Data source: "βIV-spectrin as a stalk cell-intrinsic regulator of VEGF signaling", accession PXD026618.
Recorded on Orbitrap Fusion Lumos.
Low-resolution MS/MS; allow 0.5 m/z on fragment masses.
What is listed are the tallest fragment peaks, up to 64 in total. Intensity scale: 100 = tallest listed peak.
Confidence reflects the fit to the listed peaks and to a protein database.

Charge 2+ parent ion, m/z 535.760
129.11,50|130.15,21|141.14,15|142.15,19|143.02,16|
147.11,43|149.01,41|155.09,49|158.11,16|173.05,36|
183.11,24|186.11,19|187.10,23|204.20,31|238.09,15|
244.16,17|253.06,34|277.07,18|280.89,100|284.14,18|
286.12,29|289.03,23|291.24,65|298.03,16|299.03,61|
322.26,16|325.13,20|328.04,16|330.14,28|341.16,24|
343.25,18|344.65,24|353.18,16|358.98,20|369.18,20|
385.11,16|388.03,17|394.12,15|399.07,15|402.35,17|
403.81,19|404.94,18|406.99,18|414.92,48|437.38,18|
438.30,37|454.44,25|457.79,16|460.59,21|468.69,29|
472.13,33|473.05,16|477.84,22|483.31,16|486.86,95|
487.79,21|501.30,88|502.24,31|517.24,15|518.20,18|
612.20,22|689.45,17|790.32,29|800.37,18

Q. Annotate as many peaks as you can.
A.
129.11  y1-H2O
147.11  y1
183.11  b2-H3PO4
186.11  y2-H2O
187.10  y2-NH3
204.20  y2
253.06  a2
280.89  b2
284.14  b3-H3PO4
291.24  y3
472.13  b5-H3PO4
483.31  y5-H2O
486.86  p-H3PO4²⁺
501.30  y5
502.24  y5 M+1
689.45  y7
790.32  y8

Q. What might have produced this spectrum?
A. S[Phospho]ITSTPLSGK
Confidence: 98%